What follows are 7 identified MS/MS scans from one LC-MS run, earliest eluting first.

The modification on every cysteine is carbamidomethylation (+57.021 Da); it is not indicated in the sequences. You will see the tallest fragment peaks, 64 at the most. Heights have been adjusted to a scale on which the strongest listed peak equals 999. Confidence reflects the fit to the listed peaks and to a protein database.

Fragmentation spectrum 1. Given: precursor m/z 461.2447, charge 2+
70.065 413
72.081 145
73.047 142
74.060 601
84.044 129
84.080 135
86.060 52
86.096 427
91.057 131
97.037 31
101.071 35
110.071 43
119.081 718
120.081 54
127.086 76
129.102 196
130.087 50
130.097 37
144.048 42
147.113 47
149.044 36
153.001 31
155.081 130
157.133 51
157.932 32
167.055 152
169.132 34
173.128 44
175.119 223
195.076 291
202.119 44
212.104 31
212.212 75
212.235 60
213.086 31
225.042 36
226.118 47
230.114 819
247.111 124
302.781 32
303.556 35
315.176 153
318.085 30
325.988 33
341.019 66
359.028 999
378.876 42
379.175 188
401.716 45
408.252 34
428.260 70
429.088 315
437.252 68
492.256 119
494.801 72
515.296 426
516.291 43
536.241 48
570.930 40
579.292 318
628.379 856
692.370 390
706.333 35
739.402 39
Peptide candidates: {"TQLSIGM[Oxidation]R": 0.99}
Peaks accounted for: 628.379 -> y6-CH4SO, 230.114 -> b2, 74.060 -> a1, 86.096 -> Imm-L/I, 515.296 -> y5-CH4SO, 692.370 -> y6, 579.292 -> y5, 175.119 -> y1, 379.175 -> y3, 315.176 -> y3-CH4SO, 84.044 -> Imm-Q-NH3, 492.256 -> y4, 428.260 -> y4-CH4SO, 401.716 -> y7-H2O 2+, 202.119 -> a2, 101.071 -> Imm-Q, 212.104 -> b2-H2O, 213.086 -> b2-NH3

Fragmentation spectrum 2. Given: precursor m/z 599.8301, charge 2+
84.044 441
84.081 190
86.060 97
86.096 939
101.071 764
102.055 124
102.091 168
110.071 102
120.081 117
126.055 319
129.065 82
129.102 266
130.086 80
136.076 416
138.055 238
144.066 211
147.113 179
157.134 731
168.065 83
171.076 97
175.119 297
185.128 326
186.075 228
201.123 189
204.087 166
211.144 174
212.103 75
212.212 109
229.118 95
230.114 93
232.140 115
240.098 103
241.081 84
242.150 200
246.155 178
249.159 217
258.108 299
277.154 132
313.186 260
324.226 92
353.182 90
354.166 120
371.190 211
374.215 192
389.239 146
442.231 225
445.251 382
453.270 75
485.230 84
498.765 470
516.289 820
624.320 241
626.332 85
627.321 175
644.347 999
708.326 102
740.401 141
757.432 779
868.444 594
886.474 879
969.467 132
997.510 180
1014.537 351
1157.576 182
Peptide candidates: {"ALQELQAAQAR": 0.99}
Peaks accounted for: 644.347 -> y6, 86.096 -> Imm-L/I, 886.474 -> y8, 516.289 -> y5, 757.432 -> y7, 101.071 -> Imm-Q, 157.134 -> a2, 498.765 -> y9-H2O 2+, 84.044 -> Imm-E-H2O, 445.251 -> y4, 1014.537 -> y9, 185.128 -> b2, 258.108 -> internal QE, 175.119 -> y1, 313.186 -> b3, 442.231 -> b4, 371.190 -> internal LQE, 242.150 -> internal LQ, 374.215 -> y3, 997.510 -> y9-NH3, 246.155 -> y2, 627.321 -> y6-NH3, 740.401 -> y7-NH3, 102.055 -> Imm-E, 240.098 -> internal QE-H2O, 230.114 -> internal QE-CO, 353.182 -> internal LQE-H2O

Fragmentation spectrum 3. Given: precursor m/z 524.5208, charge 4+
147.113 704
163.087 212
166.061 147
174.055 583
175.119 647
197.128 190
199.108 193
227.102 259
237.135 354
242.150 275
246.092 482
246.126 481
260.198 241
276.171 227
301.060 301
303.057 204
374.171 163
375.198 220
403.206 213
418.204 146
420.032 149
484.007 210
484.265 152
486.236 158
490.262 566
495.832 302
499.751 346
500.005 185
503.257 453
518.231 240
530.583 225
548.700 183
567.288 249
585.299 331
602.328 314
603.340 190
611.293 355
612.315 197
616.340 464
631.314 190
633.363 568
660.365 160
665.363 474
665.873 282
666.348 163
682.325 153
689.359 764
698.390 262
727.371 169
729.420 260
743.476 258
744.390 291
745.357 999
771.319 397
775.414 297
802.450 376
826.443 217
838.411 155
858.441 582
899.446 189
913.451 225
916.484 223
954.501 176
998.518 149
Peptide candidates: {"VPEARPNSM[Oxidation]VVEHPEFLK": 0.90}
Peaks accounted for: 147.113 -> y1, 633.363 -> y5, 616.340 -> y5-NH3, 499.751 -> y17 4+, 260.198 -> y2, 197.128 -> b2, 899.446 -> y7, 500.005 -> y17 4+ 13C, 666.348 -> y11 2+, 998.518 -> y8
Likely interfering peptide: EGRLELQQLQAER, charge 3, m/z 523.95; its peaks: 175.119 -> y1, 375.198 -> y3, 503.257 -> y4, 585.299 -> b5, 826.443 -> b7, 954.501 -> b8

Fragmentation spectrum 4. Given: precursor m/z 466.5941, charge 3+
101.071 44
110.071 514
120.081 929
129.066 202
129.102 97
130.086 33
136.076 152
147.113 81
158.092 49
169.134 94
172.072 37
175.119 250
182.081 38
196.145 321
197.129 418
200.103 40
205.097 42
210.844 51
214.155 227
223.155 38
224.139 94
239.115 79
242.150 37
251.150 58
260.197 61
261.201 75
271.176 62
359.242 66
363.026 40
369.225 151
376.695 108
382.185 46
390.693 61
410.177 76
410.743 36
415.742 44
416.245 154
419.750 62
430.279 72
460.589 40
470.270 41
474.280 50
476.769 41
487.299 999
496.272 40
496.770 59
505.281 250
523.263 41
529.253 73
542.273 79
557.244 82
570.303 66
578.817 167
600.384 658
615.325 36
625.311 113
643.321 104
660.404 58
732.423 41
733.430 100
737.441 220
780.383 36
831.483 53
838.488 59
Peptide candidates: {"QIFGNTHIGAALR": 0.99}
Peaks accounted for: 487.299 -> y5, 120.081 -> Imm-F, 600.384 -> y6, 110.071 -> Imm-H, 175.119 -> y1, 505.281 -> y10 2+, 214.155 -> a2, 737.441 -> y7, 129.066 -> internal GA, 578.817 -> y11 2+, 369.225 -> y7 2+, 643.321 -> b6-H2O, 224.139 -> b2-H2O, 542.273 -> b5-H2O, 239.115 -> internal TH, 410.177 -> internal GNTH, 430.279 -> y4, 570.303 -> y11-NH3 2+, 359.242 -> y3, 271.176 -> y2-NH3, 419.750 -> y8 2+, 390.693 -> b7-H2O 2+, 838.488 -> y8, 496.770 -> y10-NH3 2+, 251.150 -> internal HI, 158.092 -> y1-NH3, 101.071 -> a1, 205.097 -> internal FG, 470.270 -> y5-NH3, 476.769 -> y9 2+, 460.589 -> precursor-H2O 3+, 200.103 -> internal GAA, 496.272 -> y10-H2O 2+, 223.155 -> internal HI-CO, 172.072 -> internal GN, 242.150 -> b2, 410.743 -> y8-H2O 2+, 780.383 -> b7-H2O

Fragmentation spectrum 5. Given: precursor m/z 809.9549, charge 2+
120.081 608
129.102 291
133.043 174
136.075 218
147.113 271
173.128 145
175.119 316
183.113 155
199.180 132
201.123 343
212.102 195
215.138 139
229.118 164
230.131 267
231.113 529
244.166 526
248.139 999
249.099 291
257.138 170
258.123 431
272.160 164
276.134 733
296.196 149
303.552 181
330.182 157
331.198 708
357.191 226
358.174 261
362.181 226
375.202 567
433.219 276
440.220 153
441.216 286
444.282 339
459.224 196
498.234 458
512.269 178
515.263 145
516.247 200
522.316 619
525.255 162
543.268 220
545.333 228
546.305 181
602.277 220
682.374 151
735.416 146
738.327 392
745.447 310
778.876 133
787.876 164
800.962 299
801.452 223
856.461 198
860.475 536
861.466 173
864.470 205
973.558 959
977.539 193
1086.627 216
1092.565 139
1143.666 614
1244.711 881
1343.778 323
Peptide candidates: {"QFVTGIIDSLTISPK": 0.99}
Peaks accounted for: 248.139 -> a2, 973.558 -> y9, 1244.711 -> y12, 276.134 -> b2, 331.198 -> y3, 1143.666 -> y11, 120.081 -> Imm-F, 375.202 -> b3, 860.475 -> y8, 244.166 -> y2, 258.123 -> b2-H2O, 201.123 -> internal VT, 444.282 -> y4, 1343.778 -> y13, 745.447 -> y7, 129.102 -> y1-H2O, 147.113 -> y1, 358.174 -> b3-NH3, 545.333 -> y5, 357.191 -> b3-H2O, 516.247 -> b5-NH3, 856.461 -> b8-H2O, 459.224 -> b4-NH3, 229.118 -> internal ID, 272.160 -> internal TGI, 183.113 -> internal VT-H2O, 173.128 -> internal VT-CO, 515.263 -> b5-H2O, 215.138 -> internal LT

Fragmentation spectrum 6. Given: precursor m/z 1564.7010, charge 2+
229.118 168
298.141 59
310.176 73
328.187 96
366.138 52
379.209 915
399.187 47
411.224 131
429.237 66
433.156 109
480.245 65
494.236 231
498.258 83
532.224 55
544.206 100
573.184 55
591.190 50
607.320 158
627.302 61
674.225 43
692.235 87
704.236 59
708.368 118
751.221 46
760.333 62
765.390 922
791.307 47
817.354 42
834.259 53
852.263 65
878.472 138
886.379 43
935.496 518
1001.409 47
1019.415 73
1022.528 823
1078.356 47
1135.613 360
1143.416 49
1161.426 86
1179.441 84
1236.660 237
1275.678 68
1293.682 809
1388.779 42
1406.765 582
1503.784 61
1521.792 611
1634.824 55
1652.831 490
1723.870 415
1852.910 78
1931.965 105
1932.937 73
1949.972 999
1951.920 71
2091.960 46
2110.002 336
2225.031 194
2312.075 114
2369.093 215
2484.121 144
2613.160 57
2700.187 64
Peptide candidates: {"EVVTSEDGSDCPEAMDLGTLSGIGTLDGFR": 0.99}
Peaks accounted for: 1949.972 -> y19, 765.390 -> y7, 379.209 -> y3, 1022.528 -> y10, 1293.682 -> y13, 1521.792 -> y15, 1406.765 -> y14, 935.496 -> y9, 1652.831 -> y16, 1723.870 -> y17, 1135.613 -> y11, 2110.002 -> y20, 1236.660 -> y12, 494.236 -> y4, 2369.093 -> y23, 2225.031 -> y21, 229.118 -> b2, 607.320 -> y5, 2484.121 -> y24, 878.472 -> y8, 411.224 -> b4-H2O, 708.368 -> y6, 2312.075 -> y22, 433.156 -> internal TSED, 1931.965 -> y19-H2O, 544.206 -> internal PEAMD, 328.187 -> b3, 1161.426 -> b11-H2O, 1179.441 -> b11, 498.258 -> b5-H2O, 1852.910 -> y18, 1932.937 -> y19-NH3, 310.176 -> b3-H2O, 1019.415 -> b10, 1275.678 -> y13-H2O, 429.237 -> b4, 2700.187 -> y26, 760.333 -> b7, 627.302 -> b6-H2O, 1503.784 -> y15-H2O, 298.141 -> internal PEA, 2613.160 -> y25, 1634.824 -> y16-H2O, 1001.409 -> b10-H2O, 886.379 -> b9-H2O, 817.354 -> b8

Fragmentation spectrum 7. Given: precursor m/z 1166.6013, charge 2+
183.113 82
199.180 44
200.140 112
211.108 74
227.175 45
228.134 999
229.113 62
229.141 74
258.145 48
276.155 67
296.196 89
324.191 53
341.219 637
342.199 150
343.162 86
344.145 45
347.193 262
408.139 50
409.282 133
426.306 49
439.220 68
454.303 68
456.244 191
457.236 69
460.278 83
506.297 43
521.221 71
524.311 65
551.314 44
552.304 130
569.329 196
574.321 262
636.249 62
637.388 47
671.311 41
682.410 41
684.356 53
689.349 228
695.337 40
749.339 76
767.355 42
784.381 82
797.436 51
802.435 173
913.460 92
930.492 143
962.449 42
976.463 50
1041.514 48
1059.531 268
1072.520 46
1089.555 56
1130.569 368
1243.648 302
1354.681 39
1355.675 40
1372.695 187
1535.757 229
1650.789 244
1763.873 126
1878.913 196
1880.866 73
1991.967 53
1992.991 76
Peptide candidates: {"LNLLDLDYELAEQLDNIAEK": 0.99}
Peaks accounted for: 228.134 -> b2, 341.219 -> b3, 1130.569 -> y10, 1243.648 -> y11, 1059.531 -> y9, 347.193 -> y3, 574.321 -> y5, 1650.789 -> y14, 1535.757 -> y13, 689.349 -> y6, 1878.913 -> y16, 569.329 -> b5, 456.244 -> internal NLLD, 1372.695 -> y12, 802.435 -> y7, 930.492 -> y8, 552.304 -> b5-NH3, 1763.873 -> y15, 200.140 -> a2, 913.460 -> y8-NH3, 343.162 -> internal LDN, 460.278 -> y4, 211.108 -> b2-NH3, 521.221 -> internal LDYE, 454.303 -> b4, 276.155 -> y2, 1089.555 -> b9, 324.191 -> b3-NH3, 1991.967 -> y17, 797.436 -> b7, 408.139 -> internal DYE, 426.306 -> a4, 1041.514 -> y9-H2O, 258.145 -> y2-H2O, 1072.520 -> b9-NH3, 227.175 -> internal LL, 344.145 -> internal DLD, 199.180 -> internal LL-CO, 551.314 -> b5-H2O, 682.410 -> b6, 1355.675 -> y12-NH3, 1354.681 -> y12-H2O

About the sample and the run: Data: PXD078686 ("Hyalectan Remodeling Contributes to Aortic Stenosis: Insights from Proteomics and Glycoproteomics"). Sample species: Homo sapiens. Sample details: material: aortic valve leaflet; extract: 4 M guanidine hydrochloride extract (core matrisome), deglycosylated. Proteins were cut into peptides with trypsin. Acquisition: HCD on Q Exactive HF.